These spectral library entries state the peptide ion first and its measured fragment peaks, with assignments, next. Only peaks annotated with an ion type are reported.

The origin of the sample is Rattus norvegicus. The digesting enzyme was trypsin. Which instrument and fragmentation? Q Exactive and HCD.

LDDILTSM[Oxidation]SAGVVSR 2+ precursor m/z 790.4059
picco 159.0768: 54 <internal SA>
picco 175.1186: 122 <y1>
picco 199.1809: 59 <internal IL-CO>
picco 201.1237: 227 <a2>
picco 227.1761: 87 <internal IL>
picco 229.1190: 214 <b2>
picco 262.1505: 123 <y2>
picco 342.2033: 62 <internal DIL>
picco 344.1450: 999 <b3>
picco 361.2186: 159 <y3>
picco 429.2349: 313 <a4>
picco 457.2296: 252 <b4>
picco 517.3098: 147 <y5>
picco 588.3425: 107 <y6>
picco 675.3808: 211 <y7>
picco 758.4113: 86 <y8-CH4SO>
picco 822.4110: 118 <y8>
picco 845.4476: 227 <y9-CH4SO>
picco 909.4433: 348 <y9>
picco 946.4940: 496 <y10-CH4SO>
picco 1010.4928: 708 <y10>
picco 1123.5770: 426 <y11>
Confidence: 99%